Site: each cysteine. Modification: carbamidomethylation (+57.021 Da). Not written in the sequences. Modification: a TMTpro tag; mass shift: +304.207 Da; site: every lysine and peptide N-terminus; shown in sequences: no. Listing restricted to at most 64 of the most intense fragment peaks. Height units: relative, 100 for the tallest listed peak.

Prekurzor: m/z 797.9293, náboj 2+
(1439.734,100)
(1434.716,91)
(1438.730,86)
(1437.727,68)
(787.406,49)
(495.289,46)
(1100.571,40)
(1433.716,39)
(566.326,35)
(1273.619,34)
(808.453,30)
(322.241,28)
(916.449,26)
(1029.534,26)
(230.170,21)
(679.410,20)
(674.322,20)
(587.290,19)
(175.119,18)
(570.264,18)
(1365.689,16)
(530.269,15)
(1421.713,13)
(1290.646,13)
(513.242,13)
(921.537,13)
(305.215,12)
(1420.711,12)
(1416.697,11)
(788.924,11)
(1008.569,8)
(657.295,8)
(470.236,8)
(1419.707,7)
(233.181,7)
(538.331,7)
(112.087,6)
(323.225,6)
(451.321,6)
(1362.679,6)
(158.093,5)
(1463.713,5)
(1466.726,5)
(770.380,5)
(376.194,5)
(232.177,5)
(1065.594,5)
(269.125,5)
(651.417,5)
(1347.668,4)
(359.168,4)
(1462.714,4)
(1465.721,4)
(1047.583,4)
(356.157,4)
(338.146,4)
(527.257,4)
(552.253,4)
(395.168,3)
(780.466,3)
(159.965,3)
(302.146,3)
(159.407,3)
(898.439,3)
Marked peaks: y1 +R at 175.119, y4 +GGS at 376.194, y6 +PG at 530.269, y7 +G at 587.290, y8 +S at 674.322, y9 +L at 787.406, y10 +E at 916.449, y11 +I at 1029.534, y12 +A at 1100.571, b1 +W[Trp->Kynurenin] at 495.289, b2 +A at 566.326, b3 +I at 679.410, b4 +E at 808.453, b5 +L at 921.537, b6 +S at 1008.569, b7 +G at 1065.594, y1-NH3 at 158.093, y3-NH3 at 302.146, y4-NH3 at 359.168, y6-NH3 at 513.242, y7-NH3 at 570.264, y8-NH3 at 657.295, y9-NH3 at 770.380, y10-H2O at 898.439, b7-H2O at 1047.583, a2 at 538.331, a3 at 651.417, parent-H2O++ at 788.924, int. GPGG at 269.125, int. PGGGS at 356.157, imm(R-NH3) at 112.087, whole tag at 305.215
Assignment: W[Trp->Kynurenin]AIELSGPGGGSR
How sure: good
Mods: oxidation to kynurenine on W1; Chemical formula: C63[13C]7H112N18[15N]2O22; Mass error: +0.3 ppm; Bonds covered: 9 of 12; Protein: ER membrane protein complex subunit 4 (EMC4, Q5J8M3); Location: 17-29; Measured neutral mass: 1593.844 Da; Residues the ladder does not order: P8-G9, G10-S12

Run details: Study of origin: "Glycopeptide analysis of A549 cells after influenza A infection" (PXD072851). Sample details: organism: Homo sapiens; influenza A virus; strain: A549; material: cells; fraction: F13. Proteolysis: trypsin. Fragmentation was done with HCD.